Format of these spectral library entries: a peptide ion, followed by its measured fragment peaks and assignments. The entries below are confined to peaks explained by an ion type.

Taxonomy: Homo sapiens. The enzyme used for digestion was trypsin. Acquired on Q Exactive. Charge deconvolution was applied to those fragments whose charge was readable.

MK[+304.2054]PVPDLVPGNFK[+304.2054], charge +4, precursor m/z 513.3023
<pre>
(104.053,10) M immonium
(269.125,32) int(PGN)
(305.212,36) whole tag
(326.172,73) int(PDL)
(380.738,5) b4²⁺
(409.208,11) int(PVPD)
(416.193,6) int(PGNF)
(451.318,82) y1
(522.295,10) int(PVPDL)
(547.321,43) b2-NH3
(564.348,48) b2
(598.386,33) y2
(621.362,6) int(PVPDLV)
(643.384,5) b3-H2O
(661.401,10) b3
(695.404,4) y10²⁺
(712.428,9) y3
(732.475,9) a4
(752.422,14) y4-NH3
(760.469,22) b4
(769.450,28) y4
(849.476,63) y5-NH3
(866.503,100) y5
(972.545,11) b6
(1057.640,8) a7
(1085.633,18) b7
(1184.701,6) b8
</pre>
Probability: 0.99